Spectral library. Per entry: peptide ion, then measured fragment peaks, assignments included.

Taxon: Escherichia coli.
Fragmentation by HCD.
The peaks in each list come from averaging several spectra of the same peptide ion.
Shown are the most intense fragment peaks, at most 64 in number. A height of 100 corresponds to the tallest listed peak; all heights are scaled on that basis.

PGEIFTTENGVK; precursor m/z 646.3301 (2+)
-----
[101.071 15]
[110.072 17]
[120.081 7] (Imm-F)
[124.555 15]
[124.565 17]
[124.574 15]
[124.579 31]
[124.585 32]
[124.589 30]
[124.594 35]
[124.600 63]
[124.605 35]
[124.608 51]
[124.614 40]
[124.621 66]
[124.632 80]
[124.638 36]
[124.644 12]
[124.649 32]
[124.661 7]
[124.688 7]
[127.087 7] (a2)
[129.102 28] (y1-H2O)
[130.086 7] (y1-NH3)
[136.076 18]
[147.113 15] (y1)
[155.081 45] (b2)
[157.097 20]
[169.097 14]
[175.119 16]
[185.092 22]
[197.128 8]
[213.087 13]
[213.984 26]
[213.999 34]
[214.009 15]
[214.018 8]
[256.129 39] (a3)
[260.139 15]
[279.134 84]
[284.124 100] (b3)
[284.140 7]
[288.135 7]
[301.775 29]
[301.797 13]
[313.187 35]
[340.203 7]
[367.218 8]
[369.213 17] (a4)
[375.202 7]
[397.209 7] (b4)
[412.255 20]
[417.246 8] (y4)
[498.433 20]
[498.476 6]
[628.402 38]
[687.343 28]
[688.343 35]
[748.382 24] (y7)
[888.460 24]
[895.450 48] (y8)
[1008.533 8] (y9)
[1035.529 12]
[1194.604 8] (y11)
-----
Probability correct: 99%